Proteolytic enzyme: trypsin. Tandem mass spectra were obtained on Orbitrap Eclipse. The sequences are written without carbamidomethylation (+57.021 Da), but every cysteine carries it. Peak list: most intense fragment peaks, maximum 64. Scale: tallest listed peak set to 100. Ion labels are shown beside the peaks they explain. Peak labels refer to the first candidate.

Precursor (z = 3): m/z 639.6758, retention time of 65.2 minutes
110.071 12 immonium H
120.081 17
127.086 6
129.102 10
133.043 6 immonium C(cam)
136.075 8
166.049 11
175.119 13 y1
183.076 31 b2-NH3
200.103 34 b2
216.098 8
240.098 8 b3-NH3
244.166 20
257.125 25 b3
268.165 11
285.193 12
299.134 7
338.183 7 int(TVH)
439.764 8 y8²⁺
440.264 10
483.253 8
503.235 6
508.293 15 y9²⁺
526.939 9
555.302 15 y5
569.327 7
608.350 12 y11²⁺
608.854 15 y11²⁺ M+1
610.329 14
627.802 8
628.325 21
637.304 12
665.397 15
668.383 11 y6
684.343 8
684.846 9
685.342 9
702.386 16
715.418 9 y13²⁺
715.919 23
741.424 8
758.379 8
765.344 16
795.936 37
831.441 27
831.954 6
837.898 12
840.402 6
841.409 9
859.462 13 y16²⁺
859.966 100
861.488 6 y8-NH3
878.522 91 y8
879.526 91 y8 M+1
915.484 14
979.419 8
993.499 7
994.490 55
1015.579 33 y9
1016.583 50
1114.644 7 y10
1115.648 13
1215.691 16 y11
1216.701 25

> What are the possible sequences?
1. AQGACTITVHPLLGSHVR [firm]

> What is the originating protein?
Probable multifunctional mycocerosic acid synthase membrane-associated Mas (mas, I6Y231), residues 887 to 904.

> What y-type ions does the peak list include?
y1, y5, y6, y8, y9, y10, y11, y13 and y16.